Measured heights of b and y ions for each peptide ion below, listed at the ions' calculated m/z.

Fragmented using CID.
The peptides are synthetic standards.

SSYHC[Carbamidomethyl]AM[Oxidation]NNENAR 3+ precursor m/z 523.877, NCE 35
175.071 ... 0.132 <b2>,
175.119 ... 0.132 <y1>,
238.100 ... 0.007 <b4^2>,
245.124 ... 0.017 <y4^2>,
246.156 ... 0.119 <y2>,
302.146 ... 0.066 <y5^2>,
338.135 ... 0.014 <b3>,
353.634 ... 0.042 <b6^2>,
359.167 ... 0.193 <y6^2>,
360.199 ... 0.743 <y3>,
427.152 ... 0.579 <b7^2>,
432.685 ... 0.217 <y7^2>,
468.204 ... 0.079 <y8^2>,
475.194 ... 0.357 <b4>,
484.173 ... 0.327 <b8^2>,
489.242 ... 1.000 <y4>,
541.195 ... 0.314 <b9^2>,
548.219 ... 0.069 <y9^2>,
603.284 ... 0.335 <y5>,
605.716 ... 0.619 <b10^2>,
616.748 ... 0.132 <y10^2>,
635.224 ... 0.067 <b5>,
662.738 ... 0.099 <b11^2>,
698.256 ... 0.444 <b12^2>,
698.280 ... 0.444 <y11^2>,
706.261 ... 0.177 <b6>,
717.327 ... 0.406 <y6>,
741.796 ... 0.055 <y12^2>,
853.297 ... 0.220 <b7>,
864.363 ... 0.021 <y7>,
935.400 ... 0.002 <y8>,
967.340 ... 0.065 <b8>,
1081.383 ... 0.006 <b9>,
1095.431 ... 0.005 <y9>,
1395.505 ... 0.002 <b12>,
1395.553 ... 0.002 <y11>

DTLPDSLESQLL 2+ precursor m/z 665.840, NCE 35
217.082 ... 0.031 <b2>,
245.186 ... 0.173 <y2>,
330.166 ... 0.151 <b3>,
373.245 ... 0.054 <y3>,
427.219 ... 0.036 <b4>,
460.277 ... 0.555 <y4>,
542.246 ... 0.169 <b5>,
589.319 ... 0.465 <y5>,
629.278 ... 0.481 <b6>,
702.403 ... 0.225 <y6>,
742.362 ... 0.462 <b7>,
789.435 ... 0.116 <y7>,
871.404 ... 1.000 <b8>,
904.462 ... 0.058 <y8>,
958.436 ... 0.089 <b9>,
1001.515 ... 0.677 <y9>,
1086.495 ... 0.707 <b10>,
1114.599 ... 0.028 <y10>,
1199.579 ... 0.276 <b11>,
1215.647 ... 0.001 <y11>

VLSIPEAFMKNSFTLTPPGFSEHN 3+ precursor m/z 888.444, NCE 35
270.120 ... 0.014 <y2>,
300.192 ... 0.047 <b3>,
399.162 ... 0.028 <y3>,
413.276 ... 0.092 <b4>,
442.698 ... 0.458 <y8^2>,
486.194 ... 0.053 <y4>,
493.222 ... 0.084 <y9^2>,
510.329 ... 0.037 <b5>,
600.288 ... 0.042 <y11^2>,
633.263 ... 0.034 <y5>,
639.371 ... 0.051 <b6>,
659.347 ... 0.070 <b12^2>,
673.822 ... 0.124 <y12^2>,
690.284 ... 0.445 <y6>,
710.408 ... 0.102 <b7>,
717.338 ... 0.056 <y13^2>,
732.881 ... 0.101 <b13^2>,
774.360 ... 0.205 <y14^2>,
783.405 ... 0.172 <b14^2>,
787.337 ... 0.236 <y7>,
838.407 ... 0.091 <y15^2>,
857.477 ... 0.122 <b8>,
884.390 ... 0.006 <y8>,
890.471 ... 0.002 <b16^2>,
903.928 ... 0.051 <y16^2>,
938.997 ... 0.034 <b17^2>,
985.437 ... 0.531 <y9>,
987.524 ... 0.125 <b18^2>,
988.517 ... 0.047 <b9>,
1012.980 ... 0.039 <y18^2>,
1016.035 ... 0.048 <b19^2>,
1077.502 ... 0.031 <y19^2>,
1089.569 ... 0.088 <b20^2>,
1098.521 ... 0.072 <y10>,
1126.028 ... 1.000 <y20^2>,
1133.085 ... 0.024 <b21^2>,
1197.606 ... 0.015 <b22^2>,
1199.569 ... 0.104 <y11>,
1226.086 ... 0.137 <y22^2>,
1230.655 ... 0.029 <b11>,
1266.136 ... 0.018 <b23^2>,
1282.628 ... 0.016 <y23^2>,
1317.687 ... 0.037 <b12>,
1346.638 ... 0.021 <y12>,
1433.670 ... 0.005 <y13>,
1464.755 ... 0.046 <b13>,
1565.803 ... 0.015 <b14>,
1678.887 ... 0.036 <b15>,
1779.935 ... 0.100 <b16>

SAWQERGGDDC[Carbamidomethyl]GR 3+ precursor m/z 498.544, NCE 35
159.076 ... 0.069 <b2>,
175.119 ... 0.003 <y1>,
196.589 ... 0.001 <y3^2>,
232.140 ... 0.003 <y2>,
254.103 ... 0.001 <y4^2>,
311.616 ... 0.003 <y5^2>,
340.127 ... 0.002 <y6^2>,
345.156 ... 0.038 <b3>,
368.638 ... 0.004 <y7^2>,
379.683 ... 0.023 <b6^2>,
392.171 ... 0.021 <y3>,
408.193 ... 0.006 <b7^2>,
436.704 ... 0.009 <b8^2>,
473.214 ... 0.022 <b4>,
494.218 ... 0.001 <b9^2>,
507.198 ... 0.016 <y4>,
511.209 ... 0.098 <y9^2>,
551.731 ... 0.014 <b10^2>,
575.239 ... 0.201 <y10^2>,
602.257 ... 0.011 <b5>,
622.225 ... 0.013 <y5>,
631.746 ... 0.003 <b11^2>,
660.257 ... 0.006 <b12^2>,
668.278 ... 1.000 <y11^2>,
679.246 ... 0.006 <y6>,
703.797 ... 0.012 <y12^2>,
736.268 ... 0.025 <y7>,
758.358 ... 0.004 <b6>,
815.379 ... 0.001 <b7>,
872.401 ... 0.001 <b8>,
892.369 ... 0.001 <y8>,
987.428 ... 0.001 <b9>,
1021.412 ... 0.001 <y9>,
1102.455 ... 0.001 <b10>

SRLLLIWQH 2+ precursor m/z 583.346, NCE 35
244.140 ... 1.000 <b2>,
284.135 ... 0.106 <y2>,
357.224 ... 0.304 <b3>,
405.237 ... 0.018 <y6^2>,
461.779 ... 0.012 <y7^2>,
470.215 ... 0.967 <y3>,
470.309 ... 0.967 <b4>,
696.383 ... 0.106 <y5>,
696.477 ... 0.106 <b6>,
809.467 ... 0.111 <y6>,
882.556 ... 0.192 <b7>,
922.551 ... 0.452 <y7>,
1010.615 ... 0.874 <b8>

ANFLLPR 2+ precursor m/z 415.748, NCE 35
175.119 ... 0.050 <y1>,
186.087 ... 0.352 <b2>,
249.674 ... 0.002 <y4^2>,
272.172 ... 0.440 <y2>,
323.208 ... 0.156 <y5^2>,
333.156 ... 0.523 <b3>,
380.229 ... 0.071 <y6^2>,
385.256 ... 1.000 <y3>,
446.240 ... 0.313 <b4>,
498.340 ... 0.816 <y4>,
559.324 ... 0.247 <b5>,
645.408 ... 0.817 <y5>,
656.377 ... 0.012 <b6>,
759.451 ... 0.005 <y6>

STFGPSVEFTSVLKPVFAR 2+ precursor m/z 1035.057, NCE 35
393.177 ... 0.039 <b4>,
393.224 ... 0.039 <y3>,
490.230 ... 0.004 <b5>,
492.293 ... 0.016 <y4>,
559.340 ... 0.019 <y10^2>,
577.262 ... 0.024 <b6>,
589.346 ... 1.000 <y5>,
676.330 ... 0.038 <b7>,
697.396 ... 0.022 <y12^2>,
717.441 ... 0.432 <y6>,
740.888 ... 0.007 <b14^2>,
746.930 ... 0.028 <y13^2>,
789.414 ... 0.008 <b15^2>,
790.446 ... 0.010 <y14^2>,
805.373 ... 0.047 <b8>,
830.525 ... 0.516 <y7>,
867.483 ... 0.540 <y16^2>,
912.483 ... 0.014 <b17^2>,
929.593 ... 0.159 <y8>,
948.001 ... 0.007 <b18^2>,
952.441 ... 0.032 <b9>,
991.541 ... 0.040 <y18^2>,
1016.625 ... 0.333 <y9>,
1053.489 ... 0.016 <b10>,
1117.673 ... 0.294 <y10>,
1140.521 ... 0.023 <b11>,
1239.589 ... 0.063 <b12>,
1264.741 ... 0.405 <y11>,
1352.673 ... 0.061 <b13>,
1393.784 ... 0.590 <y12>,
1480.768 ... 0.075 <b14>,
1492.852 ... 0.068 <y13>,
1577.821 ... 0.013 <b15>,
1579.884 ... 0.036 <y14>,
1676.889 ... 0.092 <b16>,
1676.937 ... 0.092 <y15>,
1733.958 ... 0.020 <y16>,
1823.958 ... 0.014 <b17>,
1881.027 ... 0.005 <y17>,
1894.995 ... 0.023 <b18>

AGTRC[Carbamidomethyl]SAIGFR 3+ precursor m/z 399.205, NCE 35
129.066 ... 0.027 <b2>,
161.597 ... 0.002 <y2^2>,
175.119 ... 0.022 <y1>,
190.108 ... 0.006 <y3^2>,
193.611 ... 0.003 <b4^2>,
230.114 ... 0.007 <b3>,
246.650 ... 0.237 <y4^2>,
273.626 ... 0.019 <b5^2>,
282.169 ... 0.027 <y5^2>,
317.142 ... 0.043 <b6^2>,
322.187 ... 0.075 <y2>,
325.685 ... 0.021 <y6^2>,
352.661 ... 0.382 <b7^2>,
379.209 ... 1.000 <y3>,
386.215 ... 0.325 <b4>,
405.700 ... 0.008 <y7^2>,
409.203 ... 0.155 <b8^2>,
437.714 ... 0.043 <b9^2>,
483.751 ... 0.017 <y8^2>,
492.293 ... 0.649 <y4>,
534.274 ... 0.144 <y9^2>,
546.245 ... 0.026 <b5>,
562.785 ... 0.067 <y10^2>,
563.330 ... 0.092 <y5>,
633.277 ... 0.026 <b6>,
650.362 ... 0.016 <y6>,
704.314 ... 0.240 <b7>,
810.393 ... 0.002 <y7>,
817.398 ... 0.002 <b8>

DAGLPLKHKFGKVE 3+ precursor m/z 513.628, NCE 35
148.060 ... 0.005 <y1>,
187.071 ... 0.083 <b2>,
188.116 ... 0.007 <y3^2>,
244.093 ... 0.243 <b3>,
247.129 ... 0.014 <y2>,
290.160 ... 0.001 <y5^2>,
348.208 ... 0.001 <b7^2>,
354.208 ... 0.064 <y6^2>,
357.177 ... 0.085 <b4>,
375.224 ... 0.006 <y3>,
416.737 ... 0.008 <b8^2>,
422.737 ... 0.085 <y7^2>,
432.245 ... 0.079 <y4>,
454.230 ... 0.008 <b5>,
480.785 ... 0.163 <b9^2>,
486.785 ... 0.033 <y8^2>,
543.327 ... 0.021 <y9^2>,
554.319 ... 0.028 <b10^2>,
567.314 ... 0.008 <b6>,
579.314 ... 0.124 <y5>,
582.830 ... 0.051 <b11^2>,
591.853 ... 1.000 <y10^2>,
646.877 ... 0.044 <b12^2>,
648.395 ... 0.078 <y11^2>,
676.906 ... 0.333 <y12^2>,
695.409 ... 0.019 <b7>,
696.411 ... 0.043 <b13^2>,
707.409 ... 0.020 <y6>,
712.425 ... 0.009 <y13^2>,
832.468 ... 0.008 <b8>,
844.468 ... 0.028 <y7>,
960.562 ... 0.002 <b9>,
972.562 ... 0.007 <y8>,
1107.631 ... 0.001 <b10>,
1164.652 ... 0.001 <b11>,
1182.699 ... 0.002 <y10>